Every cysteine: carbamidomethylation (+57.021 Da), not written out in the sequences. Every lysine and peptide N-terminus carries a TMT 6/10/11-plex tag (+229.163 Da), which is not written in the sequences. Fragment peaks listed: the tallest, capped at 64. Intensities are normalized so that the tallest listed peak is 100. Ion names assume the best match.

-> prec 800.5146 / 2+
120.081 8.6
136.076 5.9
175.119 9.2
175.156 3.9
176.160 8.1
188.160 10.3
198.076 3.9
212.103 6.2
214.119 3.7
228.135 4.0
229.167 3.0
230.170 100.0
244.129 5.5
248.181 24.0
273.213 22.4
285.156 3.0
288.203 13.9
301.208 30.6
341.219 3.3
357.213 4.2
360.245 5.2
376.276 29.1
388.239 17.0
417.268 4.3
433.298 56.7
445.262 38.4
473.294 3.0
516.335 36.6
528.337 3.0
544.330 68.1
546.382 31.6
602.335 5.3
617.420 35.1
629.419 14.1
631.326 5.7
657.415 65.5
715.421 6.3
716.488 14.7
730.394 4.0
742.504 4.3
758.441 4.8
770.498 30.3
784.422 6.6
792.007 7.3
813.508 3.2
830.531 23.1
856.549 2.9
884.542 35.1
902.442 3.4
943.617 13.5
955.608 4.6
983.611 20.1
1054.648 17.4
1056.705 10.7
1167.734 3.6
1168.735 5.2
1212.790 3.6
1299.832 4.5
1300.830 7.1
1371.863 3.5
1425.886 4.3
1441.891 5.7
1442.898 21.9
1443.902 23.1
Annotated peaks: 376.276 is y1 +K | 433.298 is y2 +G | 546.382 is y3 +L | 617.420 is y4 +A | 716.488 is y5 +V | 830.531 is y6 +N | 943.617 is y7 +I | 1056.705 is y8 +L | 1212.790 is y10 +GV | 1299.832 is y11 +S | 301.208 is b1 +A | 388.239 is b2 +S | 445.262 is b3 +G | 544.330 is b4 +V | 657.415 is b5 +L | 770.498 is b6 +I | 884.542 is b7 +N | 983.611 is b8 +V | 1054.648 is b9 +A | 1167.734 is b10 +L | 813.508 is y6-17 | 273.213 is a1 | 360.245 is a2 | 417.268 is a3 | 516.335 is a4 | 629.419 is a5 | 742.504 is a6 | 856.549 is a7 | 792.007 is p-17^2 | 214.119 is int. NV | 228.135 is int. IN | 244.129 is int. SGV | 285.156 is int. NVA | 341.219 is int. LIN | 357.213 is int. SGVL | 230.170 is tag ion | 1300.830 is y11 M+1
Assignment: ASGVLINVALGK (99%)
Calculated mass: 1599.0125 Da
Precursor mass error: +1.3 ppm
Explained intensity: 79%
Cleavages seen: 11 of 11
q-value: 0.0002

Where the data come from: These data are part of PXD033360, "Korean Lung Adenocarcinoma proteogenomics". Sample species: Homo sapiens. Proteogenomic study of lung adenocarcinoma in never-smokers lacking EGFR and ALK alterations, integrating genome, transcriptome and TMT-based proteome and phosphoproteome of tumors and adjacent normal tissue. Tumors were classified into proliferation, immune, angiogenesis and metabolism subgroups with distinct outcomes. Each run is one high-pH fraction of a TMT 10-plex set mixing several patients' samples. The sample: material: lung tissue; clinical group: never-smoker lung adenocarcinoma without EGFR or ALK alteration; extract: tryptic peptides, high-pH reversed-phase fraction, global proteome; fraction: 3. The digest was prepared with trypsin. The measurements used Q Exactive as the mass spectrometer and HCD for fragmentation.